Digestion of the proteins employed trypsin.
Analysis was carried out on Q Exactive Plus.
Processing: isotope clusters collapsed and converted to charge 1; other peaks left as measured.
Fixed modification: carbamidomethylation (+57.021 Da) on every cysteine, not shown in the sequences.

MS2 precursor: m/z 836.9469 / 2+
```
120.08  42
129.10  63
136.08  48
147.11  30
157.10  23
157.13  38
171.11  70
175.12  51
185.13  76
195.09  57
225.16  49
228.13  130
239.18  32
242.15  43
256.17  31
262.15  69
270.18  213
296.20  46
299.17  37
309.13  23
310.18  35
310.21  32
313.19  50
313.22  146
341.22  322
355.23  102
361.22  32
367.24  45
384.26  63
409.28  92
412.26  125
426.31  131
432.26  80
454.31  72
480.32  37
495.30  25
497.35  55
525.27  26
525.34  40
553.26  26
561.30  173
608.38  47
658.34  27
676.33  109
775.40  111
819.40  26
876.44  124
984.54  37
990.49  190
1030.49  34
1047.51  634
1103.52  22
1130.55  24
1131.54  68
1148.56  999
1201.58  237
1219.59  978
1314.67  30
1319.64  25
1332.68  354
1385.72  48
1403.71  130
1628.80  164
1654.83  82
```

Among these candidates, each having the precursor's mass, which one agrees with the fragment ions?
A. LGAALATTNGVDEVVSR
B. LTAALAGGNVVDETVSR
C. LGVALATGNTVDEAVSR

Select C (LGVALATGNTVDEAVSR).

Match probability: 0.99
Fragment matches: 1148.56 = y11; 1219.59 = y12; 1047.51 = y10; 1332.68 = y13; 341.22 = b4; 1201.58 = y12-H2O; 270.18 = b3; 990.49 = y9; 561.30 = y5; 313.22 = a4; 1403.71 = y14; 228.13 = int(GVA); 876.44 = y8; 775.40 = y7; 676.33 = y6; 355.23 = int(VALA); 432.26 = y4; 185.13 = int(AL); 454.31 = b5; 171.11 = b2; 262.15 = y2; 1131.54 = y11-NH3; 129.10 = int(GV-CO); 497.35 = a6; 175.12 = y1; 1385.72 = y14-H2O; 608.38 = b7-H2O; 525.34 = b6; 157.13 = int(AL-CO); 1030.49 = y10-NH3; 361.22 = y3; 256.17 = int(ALA); 1314.67 = y13-H2O; 658.34 = y13-NH3 2+; 1130.55 = y11-H2O; 157.10 = int(GV)